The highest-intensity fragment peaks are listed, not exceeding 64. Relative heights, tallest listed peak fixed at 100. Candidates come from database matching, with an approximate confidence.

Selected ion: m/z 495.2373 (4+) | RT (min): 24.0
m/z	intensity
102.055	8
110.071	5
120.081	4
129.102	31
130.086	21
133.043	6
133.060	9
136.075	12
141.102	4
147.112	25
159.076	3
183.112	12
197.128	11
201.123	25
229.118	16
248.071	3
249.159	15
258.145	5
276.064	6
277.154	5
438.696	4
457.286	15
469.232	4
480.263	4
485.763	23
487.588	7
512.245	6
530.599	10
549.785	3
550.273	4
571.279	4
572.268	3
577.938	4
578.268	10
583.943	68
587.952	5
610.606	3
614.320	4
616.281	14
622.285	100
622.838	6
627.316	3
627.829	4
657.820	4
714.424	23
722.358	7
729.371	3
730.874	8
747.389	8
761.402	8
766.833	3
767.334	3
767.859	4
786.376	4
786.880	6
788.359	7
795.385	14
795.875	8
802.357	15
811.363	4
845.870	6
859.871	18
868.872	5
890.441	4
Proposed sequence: LDC[Carbamidomethyl]ETDREITRQQGEK
Match probability: 90%
PTMs: carbamidomethylation on C3
Chemical formula: C78H132N26O32S
Precursor error: -1.0 ppm
Backbone bonds with an ion: 7 of 15
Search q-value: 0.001
Taxon: Homo sapiens
Observed mass: 1976.920 Da
Annotated peaks:
- y1, 147.112
- y8^2, 480.263
- y10^2, 622.838
- y12^2, 730.874
- y12^3, 487.588
- y13^3, 530.599
- y14^3, 583.943
- y15^3, 622.285
- b2, 229.118
- y1-H2O, 129.102
- y1-NH3, 130.086
- y2-H2O, 258.145
- y5-H2O, 571.279
- y5-NH3, 572.268
- y10-NH3^2, 614.320
- y12-NH3^2, 722.358
- y13-NH3^2, 786.880
- a2, 201.123
- internal-DC[Carbamidomethyl]-CO, 248.071
- internal-DC[Carbamidomethyl], 276.064
- E immonium, 102.055
- C(cam) immonium, 133.043

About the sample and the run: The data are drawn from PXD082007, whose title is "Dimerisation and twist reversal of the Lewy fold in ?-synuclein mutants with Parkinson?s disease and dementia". The material is from Homo sapiens. Experimental condition: material: brain; extract: sarkosyl-insoluble fraction; clinical group: Parkinson's disease; method: label-free LC-MS/MS, Q Exactive Plus. The proteins were cleaved with trypsin. Fragment ions were generated by HCD.